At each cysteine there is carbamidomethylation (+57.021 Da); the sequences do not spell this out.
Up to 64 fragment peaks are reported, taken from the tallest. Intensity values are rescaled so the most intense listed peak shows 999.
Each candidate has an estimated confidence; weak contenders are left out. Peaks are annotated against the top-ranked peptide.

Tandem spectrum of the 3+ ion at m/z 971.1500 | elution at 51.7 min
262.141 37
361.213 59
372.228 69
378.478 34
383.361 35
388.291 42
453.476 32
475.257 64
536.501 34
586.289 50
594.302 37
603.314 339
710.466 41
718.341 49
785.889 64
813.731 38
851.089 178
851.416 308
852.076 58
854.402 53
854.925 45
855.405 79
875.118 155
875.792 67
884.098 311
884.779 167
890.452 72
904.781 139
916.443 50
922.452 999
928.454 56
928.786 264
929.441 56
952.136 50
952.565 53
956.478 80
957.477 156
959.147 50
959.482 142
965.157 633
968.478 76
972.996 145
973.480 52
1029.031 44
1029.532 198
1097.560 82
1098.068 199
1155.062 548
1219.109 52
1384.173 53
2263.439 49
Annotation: y2 262.141, y3 361.213, y4 475.257, y5 603.314, y6 718.341, y7 855.405, y8 968.478, b14++ 785.889, b15++ 854.402, b18++ 1029.031, b19++ 1097.560, b20++ 1155.062, b21++ 1219.109, y5-NH3 586.289, y10-NH3++ 594.302, prec-H2O+++ 965.157, b19++ iso1 1098.068
Peptide matches:
1. LSGQDVERGTFSHRHHVLHDQNVDK: 0.90
Theoretical neutral mass: 2910.4233 Da | Precursor error: +1.7 ppm | Protein match: 2-oxoglutarate dehydrogenase complex component E1 (Ogdh, Q60597) | Protein positions: 673-697 | Measured neutral mass: 2910.428 Da | Residues whose order the peaks leave open: L1-R14, H16-V17, D24-K25

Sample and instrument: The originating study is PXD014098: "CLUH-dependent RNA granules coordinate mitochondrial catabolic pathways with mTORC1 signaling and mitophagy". The specimen is from Mus musculus. Recorded for this sample: material: primary hepatocytes; genotype: liver-specific Cluh knockout. The digest was prepared with trypsin. Spectra from Q Exactive, fragmentation method HCD.